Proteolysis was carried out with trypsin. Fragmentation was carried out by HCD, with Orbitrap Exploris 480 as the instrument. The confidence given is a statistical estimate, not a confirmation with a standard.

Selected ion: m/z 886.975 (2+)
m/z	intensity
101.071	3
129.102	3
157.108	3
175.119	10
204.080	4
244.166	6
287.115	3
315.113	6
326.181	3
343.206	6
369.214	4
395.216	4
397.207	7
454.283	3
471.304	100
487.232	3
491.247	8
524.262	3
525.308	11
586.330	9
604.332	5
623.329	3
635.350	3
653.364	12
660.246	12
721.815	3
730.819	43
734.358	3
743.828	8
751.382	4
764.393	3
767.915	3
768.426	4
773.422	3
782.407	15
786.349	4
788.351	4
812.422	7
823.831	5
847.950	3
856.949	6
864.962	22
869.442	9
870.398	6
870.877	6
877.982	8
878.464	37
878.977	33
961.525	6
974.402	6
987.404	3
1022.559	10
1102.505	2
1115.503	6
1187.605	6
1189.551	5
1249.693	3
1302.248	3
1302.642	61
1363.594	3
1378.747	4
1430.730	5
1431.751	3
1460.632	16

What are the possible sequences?
THREVQPIPEDKPAR - near certain, 99%

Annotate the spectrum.
| m/z | ion |
|---|---|
| 175.119 | y1 |
| 343.206 | y3 |
| 471.304 | y4 |
| 586.330 | y5 |
| 812.422 | y7 |
| 1022.559 | y9 |
| 1249.693 | y11 |
| 1378.747 | y12 |
| 767.915 | y13^2 |
| 395.216 | b3 |
| 524.262 | b4 |
| 623.329 | b5 |
| 751.382 | b6 |
| 961.525 | b8 |
| 1187.605 | b10 |
| 1302.642 | b11 |
| 1430.730 | b12 |
| 764.393 | b13^2 |
| 157.108 | y1-H2O |
| 326.181 | y3-NH3 |
| 454.283 | y4-NH3 |
| 734.358 | b6-NH3 |
| 877.982 | parent-H2O^2 |
| 878.464 | parent-NH3^2 |
| 101.071 | Q immonium |

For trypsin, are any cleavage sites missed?
The missed-cleavage count is 1, with no cut after R3.